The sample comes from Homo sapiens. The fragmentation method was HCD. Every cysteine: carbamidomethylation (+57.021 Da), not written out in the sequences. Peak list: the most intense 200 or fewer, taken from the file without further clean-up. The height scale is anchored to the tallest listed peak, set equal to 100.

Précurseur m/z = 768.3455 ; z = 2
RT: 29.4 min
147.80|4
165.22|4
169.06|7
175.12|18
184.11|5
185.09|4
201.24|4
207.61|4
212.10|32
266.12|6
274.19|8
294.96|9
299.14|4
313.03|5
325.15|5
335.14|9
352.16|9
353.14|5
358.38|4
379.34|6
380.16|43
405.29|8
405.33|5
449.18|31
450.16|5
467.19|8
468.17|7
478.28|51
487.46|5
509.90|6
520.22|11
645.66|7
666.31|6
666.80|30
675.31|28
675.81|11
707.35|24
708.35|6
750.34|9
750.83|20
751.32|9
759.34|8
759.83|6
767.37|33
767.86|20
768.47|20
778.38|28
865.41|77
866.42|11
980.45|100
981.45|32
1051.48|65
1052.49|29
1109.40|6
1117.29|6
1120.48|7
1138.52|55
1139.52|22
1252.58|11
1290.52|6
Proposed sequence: [+42.0106]-SGPNSADSANDGFVR
How sure: high
Other contenders: nothing close
Modified residues: acetylation on the N-terminus; Formula: C62H94N20O26; Precursor error: +7.6 ppm; Explained intensity: 70%; Bond coverage: 10 of 14; Protein match: Heterogeneous nuclear ribonucleoprotein F (HNRNPF, P52597); Position in protein: 100-114; Observed mass: 1534.676 Da
Fragment matches: 980.45 = y9; 865.41 = y8; 1051.48 = y10; 1138.52 = y11; 478.28 = y4; 380.16 = b4-H2O; 212.10 = internal PN; 981.45 = y9+i; 666.80 = y13-NH3^2; 1052.49 = y10+i; 675.31 = y13^2; 778.38 = y7; 707.35 = y6; 1139.52 = y11+i; 175.12 = y1; 866.42 = y8+i; 675.81 = y13^2+i; 274.19 = y2; 759.34 = precursor-H2O^2; 467.19 = b5-H2O; 169.06 = b2-H2O; 468.17 = b5-NH3; 266.12 = b3-H2O; 708.35 = y6+i; 759.83 = precursor-NH3^2; 184.11 = internal PN-CO